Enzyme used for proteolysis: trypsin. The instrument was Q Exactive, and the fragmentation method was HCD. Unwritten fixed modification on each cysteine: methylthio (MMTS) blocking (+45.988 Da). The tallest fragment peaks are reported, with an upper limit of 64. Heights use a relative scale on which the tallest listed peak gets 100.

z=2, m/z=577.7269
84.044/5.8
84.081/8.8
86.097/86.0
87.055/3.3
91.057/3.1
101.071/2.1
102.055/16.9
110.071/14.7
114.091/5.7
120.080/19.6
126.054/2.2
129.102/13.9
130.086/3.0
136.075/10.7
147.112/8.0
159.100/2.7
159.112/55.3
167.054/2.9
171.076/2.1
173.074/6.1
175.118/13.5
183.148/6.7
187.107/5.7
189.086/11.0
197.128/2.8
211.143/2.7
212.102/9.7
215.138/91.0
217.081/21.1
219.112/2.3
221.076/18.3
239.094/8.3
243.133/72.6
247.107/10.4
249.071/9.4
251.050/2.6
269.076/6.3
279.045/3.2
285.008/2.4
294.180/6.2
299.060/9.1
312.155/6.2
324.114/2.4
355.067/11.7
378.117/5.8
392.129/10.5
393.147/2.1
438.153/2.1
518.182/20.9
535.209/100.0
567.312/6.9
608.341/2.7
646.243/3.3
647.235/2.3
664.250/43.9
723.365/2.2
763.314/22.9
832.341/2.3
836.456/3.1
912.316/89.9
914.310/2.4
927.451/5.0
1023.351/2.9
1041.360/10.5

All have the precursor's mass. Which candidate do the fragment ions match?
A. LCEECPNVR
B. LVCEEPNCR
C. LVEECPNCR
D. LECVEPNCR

Result: D, LECVEPNCR.

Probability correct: 99%
Explained peaks: [(84.044, "immonium E-H2O"), (86.097, "immonium L/I"), (87.055, "immonium N"), (102.055, "immonium E"), (175.118, "y1"), (212.102, "int. PN"), (215.138, "a2"), (221.076, "int. CV-CO"), (243.133, "b2"), (249.071, "int. CV"), (251.050, "int. EC-CO"), (279.045, "int. EC"), (324.114, "y2"), (392.129, "b3"), (438.153, "y3"), (518.182, "y4-NH3"), (535.209, "y4"), (646.243, "y5-H2O"), (664.250, "y5"), (763.314, "y6"), (912.316, "y7"), (1023.351, "y8-H2O"), (1041.360, "y8")]